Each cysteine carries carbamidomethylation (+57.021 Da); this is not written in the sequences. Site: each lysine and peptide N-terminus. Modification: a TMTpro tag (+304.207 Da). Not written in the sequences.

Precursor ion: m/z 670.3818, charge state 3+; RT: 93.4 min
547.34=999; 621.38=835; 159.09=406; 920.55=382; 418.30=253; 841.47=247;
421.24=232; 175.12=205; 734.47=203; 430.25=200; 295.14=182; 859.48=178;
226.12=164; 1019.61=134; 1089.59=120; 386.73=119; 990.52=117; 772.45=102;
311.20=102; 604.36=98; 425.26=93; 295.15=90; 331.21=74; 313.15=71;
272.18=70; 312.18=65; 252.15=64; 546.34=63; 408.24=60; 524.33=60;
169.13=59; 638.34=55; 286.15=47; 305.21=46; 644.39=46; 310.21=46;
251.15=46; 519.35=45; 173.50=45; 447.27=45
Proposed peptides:
* LEPQSMVWLPVLHR (0.99)
Mods: only the fixed ones
Formula: C87[13C]7H150N22[15N]2O22S
Precursor mass error: -0.8 ppm
Backbone bonds with an ion: 13 of 13
Precursor neutral mass: 2008.124 Da
Labelled peaks:
imm(W) 159.09
y1 175.12
internal PQ 226.12
internal LH 251.15
internal VW 286.15
internal PQS-H2O 295.14
y2-NH3 295.15
intact tag 305.21
internal LPV 310.21
y5++ 311.20
y2 312.18
internal PQS 313.15
y3-NH3 408.24
b1 418.30
y3 425.26
internal PVLH 447.27
a2 519.35
y4 524.33
b2 547.34
y5-NH3 604.36
y5 621.38
b3 644.39
y6 734.47
b4 772.45
b5-H2O 841.47
b5 859.48
y7 920.55
b6 990.52
y8 1019.61
b7 1089.59

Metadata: Origin (species): Rattus norvegicus. The sample: material: whole brain. Proteolysis was carried out with trypsin. Acquisition details: instrument Orbitrap Fusion, fragmentation HCD.